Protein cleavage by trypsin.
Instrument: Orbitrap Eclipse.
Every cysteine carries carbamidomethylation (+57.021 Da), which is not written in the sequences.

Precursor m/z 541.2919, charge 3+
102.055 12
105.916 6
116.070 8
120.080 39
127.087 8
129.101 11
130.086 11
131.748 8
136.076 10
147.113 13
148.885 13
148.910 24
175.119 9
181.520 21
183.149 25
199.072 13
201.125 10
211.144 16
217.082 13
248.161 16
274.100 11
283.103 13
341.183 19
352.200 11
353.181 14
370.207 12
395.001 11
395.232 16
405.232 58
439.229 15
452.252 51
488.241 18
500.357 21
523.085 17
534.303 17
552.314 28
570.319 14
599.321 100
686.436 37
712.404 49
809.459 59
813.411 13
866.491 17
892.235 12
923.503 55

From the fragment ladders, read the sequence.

A precursor at m/z 541.2919 with charge 3+ means a neutral mass of 1620.854 Da.

y ions read from the C-terminal end; the starting point is water plus a proton (19.018):
y1 147.113: +128.095 = K
y2 248.161: +101.048 = T
y3 395.232: +147.071 = F
y4 452.252: +57.020 = G
y5 599.321: +147.069 = F
y6 712.404: +113.083 = L/I
y7 809.459: +97.055 = P
y8 866.491: +57.032 = G
y9 923.503: +57.012 = G
Mass difference, last y ion to MH+: 698.36 = an unresolved gap

Start at 1.007 (a proton) and follow the b series from the N-terminus:
b? 370.207: +369.200 = an unresolved gap
b? 570.319: +200.112 = a gap that could be L/I + S, or T + V
b? 813.411: +243.092 = a gap that could be D + Q, or E + N, or G + W

The complement of y 923.503 lies 129.05 from b 570.319: E

That gives {369.200}{200.112}EGGPLFGFTK; these steps do not settle the rest. Each L may be isoleucine.

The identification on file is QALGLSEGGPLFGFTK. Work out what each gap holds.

QALG accounts for the 369.200 gap (calc. 369.201).
LS accounts for the 200.112 gap (calc. 200.116).
Calculated mass 1620.851 Da; observed 1620.854 Da.

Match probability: 0.99
Labelled peaks:
m/z 147.11: y1 +K
m/z 248.16: y2 +T
m/z 395.23: y3 +F
m/z 452.25: y4 +G
m/z 599.32: y5 +F
m/z 712.40: y6 +L
m/z 809.46: y7 +P
m/z 405.23: y7 2+
m/z 866.49: y8 +G
m/z 923.50: y9 +G
m/z 370.21: b4
m/z 570.32: b6 +LS
m/z 813.41: b9 +EGG
m/z 129.10: y1-H2O
m/z 130.09: y1-NH3
m/z 116.07: y2-NH3 2+
m/z 352.20: b4-H2O
m/z 353.18: b4-NH3
m/z 552.31: b6-H2O
m/z 183.15: int. PL-CO
m/z 199.07: int. SE-H2O
m/z 201.13: int. LS
m/z 211.14: int. PL
m/z 217.08: int. SE
m/z 102.06: Imm-E
m/z 120.08: Imm-F